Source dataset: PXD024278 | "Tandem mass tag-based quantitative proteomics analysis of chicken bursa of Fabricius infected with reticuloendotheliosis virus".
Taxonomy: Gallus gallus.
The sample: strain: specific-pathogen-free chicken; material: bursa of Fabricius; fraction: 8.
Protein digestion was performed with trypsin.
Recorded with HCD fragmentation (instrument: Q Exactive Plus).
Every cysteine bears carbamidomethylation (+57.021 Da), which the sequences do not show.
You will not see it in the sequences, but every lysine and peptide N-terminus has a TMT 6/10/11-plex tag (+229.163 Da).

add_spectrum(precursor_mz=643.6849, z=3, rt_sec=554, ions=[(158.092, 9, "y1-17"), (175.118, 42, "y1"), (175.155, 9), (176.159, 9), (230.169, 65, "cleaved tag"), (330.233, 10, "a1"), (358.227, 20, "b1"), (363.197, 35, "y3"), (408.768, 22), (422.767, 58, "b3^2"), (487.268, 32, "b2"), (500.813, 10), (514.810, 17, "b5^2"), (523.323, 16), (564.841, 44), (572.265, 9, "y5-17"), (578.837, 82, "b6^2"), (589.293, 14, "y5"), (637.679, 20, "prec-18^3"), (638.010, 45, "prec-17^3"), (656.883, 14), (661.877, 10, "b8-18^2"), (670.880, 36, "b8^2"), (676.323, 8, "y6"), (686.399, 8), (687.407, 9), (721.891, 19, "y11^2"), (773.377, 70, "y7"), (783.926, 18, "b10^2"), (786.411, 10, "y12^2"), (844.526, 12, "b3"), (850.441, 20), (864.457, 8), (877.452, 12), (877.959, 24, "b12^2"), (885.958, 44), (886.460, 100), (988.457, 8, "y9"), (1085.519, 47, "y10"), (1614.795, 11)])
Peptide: QEKPSQPSPETSR (prob. 99%)
PTMs: only the fixed ones
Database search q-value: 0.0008
Stretches of unproven order: P9-E10, T11-S12